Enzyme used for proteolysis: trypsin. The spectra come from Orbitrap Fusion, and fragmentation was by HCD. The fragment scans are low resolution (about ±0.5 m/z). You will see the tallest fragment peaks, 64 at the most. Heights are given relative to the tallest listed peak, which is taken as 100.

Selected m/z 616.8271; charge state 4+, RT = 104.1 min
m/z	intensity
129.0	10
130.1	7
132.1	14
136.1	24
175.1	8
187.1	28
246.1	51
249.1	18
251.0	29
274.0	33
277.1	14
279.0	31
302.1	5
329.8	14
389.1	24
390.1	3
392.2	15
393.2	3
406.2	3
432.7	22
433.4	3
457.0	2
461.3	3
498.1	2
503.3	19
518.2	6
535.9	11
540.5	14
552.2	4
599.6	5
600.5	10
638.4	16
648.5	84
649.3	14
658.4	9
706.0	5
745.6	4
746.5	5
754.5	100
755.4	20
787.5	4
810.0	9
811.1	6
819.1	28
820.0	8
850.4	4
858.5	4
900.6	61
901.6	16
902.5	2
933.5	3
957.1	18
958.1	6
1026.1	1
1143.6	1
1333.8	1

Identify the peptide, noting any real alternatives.
SWDYLYEPDPKALLDTLLRR
How sure: very high, 99%

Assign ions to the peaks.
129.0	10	unknown
130.1	7	unknown
132.1	14	unknown
136.1	24	Y immonium
175.1	8	y1
187.1	28	unknown
246.1	51	a2
249.1	18	unknown
251.0	29	unknown
274.0	33	b2
277.1	14	unknown
279.0	31	y4++
302.1	5	unknown
329.8	14	y5++
389.1	24	b3
390.1	3	b3 isotope
392.2	15	unknown
393.2	3	unknown
406.2	3	unknown
432.7	22	y11+++
433.4	3	unknown
457.0	2	unknown
461.3	3	unknown
498.1	2	unknown
503.3	19	y13+++
518.2	6	unknown
535.9	11	y9++
540.5	14	y14-H2O+++ or y4-NH3
552.2	4	b4
599.6	5	unknown
600.5	10	unknown
638.4	16	y16+++
648.5	84	y11++
649.3	14	unknown
658.4	9	y5
706.0	5	y12++
745.6	4	y13-H2O++
746.5	5	unknown
754.5	100	y13++
755.4	20	unknown
787.5	4	unknown
810.0	9	y14-H2O++
811.1	6	unknown
819.1	28	y14++
820.0	8	unknown
850.4	4	unknown
858.5	4	unknown
900.6	61	y15++
901.6	16	unknown
902.5	2	unknown
933.5	3	unknown
957.1	18	y16++
958.1	6	unknown
1026.1	1	unknown
1143.6	1	unknown
1333.8	1	unknown

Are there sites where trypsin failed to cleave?
n = 2; after K11 and R19.

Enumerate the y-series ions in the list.
y1, y4, y5, y9, y11, y12, y13, y14, y15 and y16.

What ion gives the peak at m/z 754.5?
The peak at m/z 754.5 is the ion y13++, which here means the last 13 residues (PDPKALLDTLLRR), charge 2+.